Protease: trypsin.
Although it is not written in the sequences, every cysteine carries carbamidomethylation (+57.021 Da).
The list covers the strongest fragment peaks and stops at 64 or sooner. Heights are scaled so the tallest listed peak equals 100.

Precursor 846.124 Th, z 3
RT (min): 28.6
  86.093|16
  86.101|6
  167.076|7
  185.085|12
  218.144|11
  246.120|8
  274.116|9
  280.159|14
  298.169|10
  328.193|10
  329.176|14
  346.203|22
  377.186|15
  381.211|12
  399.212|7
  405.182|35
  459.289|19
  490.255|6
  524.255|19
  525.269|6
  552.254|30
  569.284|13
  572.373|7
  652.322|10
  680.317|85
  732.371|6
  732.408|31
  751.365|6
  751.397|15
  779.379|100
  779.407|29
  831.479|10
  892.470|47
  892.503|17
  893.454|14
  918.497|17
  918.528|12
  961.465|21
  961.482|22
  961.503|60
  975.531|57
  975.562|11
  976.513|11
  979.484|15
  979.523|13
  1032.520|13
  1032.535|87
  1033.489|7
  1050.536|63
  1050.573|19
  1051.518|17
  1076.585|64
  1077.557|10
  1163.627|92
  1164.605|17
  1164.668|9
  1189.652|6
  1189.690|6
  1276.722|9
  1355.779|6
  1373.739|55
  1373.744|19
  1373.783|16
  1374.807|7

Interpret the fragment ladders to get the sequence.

The uncharged mass of the precursor at m/z 846.124 (3+) is 2535.350 Da.

Reading from the C-terminal end, the y series starts at water plus a proton (19.018):
y 346.203: +327.185 = a gap, left open
y 459.289: +113.086 = L/I
y 572.373: +113.084 = L/I
y 732.408: +160.035 = C(+57.02)
y 831.479: +99.071 = V
y 918.497: +87.018 = S
y 975.531: +57.034 = G
y 1076.585: +101.054 = T
y 1189.652: +113.067 = L/I
y 1373.744: +184.092 = a gap that could be P + S
Last y ion to MH+: 1162.61 = a gap, left open

The b series goes from the N-terminus, and its starting value is a proton (1.007):
b 405.182: +404.175 = a gap, left open
b 552.254: +147.072 = F
b 680.317: +128.063 = Q
b 779.379: +99.062 = V
b 892.470: +113.091 = L/I
b 979.484: +87.014 = S
b 1050.536: +71.052 = A
b 1163.627: +113.091 = L/I

Together the steps give [gap 404.175]FQVLSAL[gap 184.092]LTGSVCLL[gap 327.185], with each open stretch written as its mass. L stands for leucine or isoleucine, which have the same mass.

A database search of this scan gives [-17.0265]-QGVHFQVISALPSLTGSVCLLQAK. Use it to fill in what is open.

404.175 = [-17.0265]-QGVH (calculated 404.181)
184.092 = PS (calculated 184.085)
327.185 = QAK (calculated 327.191)
Its calculated mass is 2535.352 Da, and the precursor gives 2535.350.

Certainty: near certain
Fragment assignments: {"346.20": "y3", "459.29": "y4", "572.37": "y5", "732.41": "y6", "831.48": "y7", "918.50": "y8", "975.53": "y9", "1076.59": "y10", "1189.65": "y11", "1373.74": "y13", "405.18": "b4", "552.25": "b5", "680.32": "b6", "779.38": "b7", "892.47": "b8", "979.48": "b9", "490.26": "b9++", "1050.54": "b10", "1163.63": "b11", "329.18": "y3-NH3", "961.48": "b9-H2O", "1032.52": "b10-H2O", "652.32": "a6"}